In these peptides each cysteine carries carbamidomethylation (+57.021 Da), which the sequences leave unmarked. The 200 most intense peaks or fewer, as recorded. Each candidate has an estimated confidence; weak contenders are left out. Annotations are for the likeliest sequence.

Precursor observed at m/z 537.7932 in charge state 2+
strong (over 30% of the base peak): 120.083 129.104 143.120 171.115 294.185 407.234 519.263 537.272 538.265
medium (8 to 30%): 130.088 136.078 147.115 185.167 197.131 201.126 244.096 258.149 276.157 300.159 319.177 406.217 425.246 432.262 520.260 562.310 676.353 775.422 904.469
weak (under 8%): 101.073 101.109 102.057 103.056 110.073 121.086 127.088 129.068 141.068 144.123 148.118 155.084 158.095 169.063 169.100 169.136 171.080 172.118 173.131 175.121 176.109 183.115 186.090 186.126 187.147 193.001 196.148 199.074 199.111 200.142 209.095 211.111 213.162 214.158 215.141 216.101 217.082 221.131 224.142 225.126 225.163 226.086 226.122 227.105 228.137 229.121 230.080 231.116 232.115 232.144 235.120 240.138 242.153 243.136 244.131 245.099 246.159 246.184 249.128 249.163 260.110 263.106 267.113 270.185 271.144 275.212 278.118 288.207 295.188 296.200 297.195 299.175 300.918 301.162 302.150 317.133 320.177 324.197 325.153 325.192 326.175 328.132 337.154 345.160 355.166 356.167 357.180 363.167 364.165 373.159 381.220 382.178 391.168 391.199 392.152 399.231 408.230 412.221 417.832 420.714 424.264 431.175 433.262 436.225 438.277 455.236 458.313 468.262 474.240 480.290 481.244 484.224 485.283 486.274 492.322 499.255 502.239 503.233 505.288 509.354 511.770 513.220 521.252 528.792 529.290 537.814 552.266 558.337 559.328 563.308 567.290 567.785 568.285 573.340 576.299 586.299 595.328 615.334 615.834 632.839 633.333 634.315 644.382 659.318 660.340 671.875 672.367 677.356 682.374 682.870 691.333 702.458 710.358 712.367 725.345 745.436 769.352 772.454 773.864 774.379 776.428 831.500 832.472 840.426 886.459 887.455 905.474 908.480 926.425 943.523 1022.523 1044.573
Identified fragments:
y1 +K 147.115
y2 +V 246.184
y3 +C 406.217
y4 +V 505.288
y5 +G 562.310
y6 +N 676.353
y7 +V 775.422
y8 +E 904.469
b2 +AV 171.115
b3 +E 300.159
b4 +V 399.231
y1-H2O 129.104
y1-NH3 130.088
y8-H2O 886.459
b4-H2O 381.220
a2 143.120
p-H2O(2+) 528.792
VNG internal 271.144
GVC internal 317.133
NGVC internal 431.175
imm(K) 101.109
imm(E) 102.057
a2 isotope 144.123
y1 isotope 148.118
b2 isotope 172.118
b3 isotope 301.162
p-H2O(2+) isotope 529.290
y5 isotope 563.308
y6 isotope 677.356
y7 isotope 776.428
y8-H2O isotope 887.455
y8 isotope 905.474
Leading candidate: AVEVNGVCVK
P(correct): 0.99
Runners-up: nothing close
Modifications: only the fixed ones | Elemental formula: C45H79N13O15S | Error: +16.7 ppm | Explained intensity: 28% | Bonds covered: 8 of 9 | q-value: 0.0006 | Measured neutral mass: 1073.572 Da | Order taken from the database: A1-V2

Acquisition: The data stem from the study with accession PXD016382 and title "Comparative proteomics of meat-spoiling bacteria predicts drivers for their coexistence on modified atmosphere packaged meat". Sample conditions: material: bacterial cells; medium: meat simulation medium; time: exponential growth phase. The enzyme used for digestion was trypsin. Instrument: Q Exactive HF-X, HCD.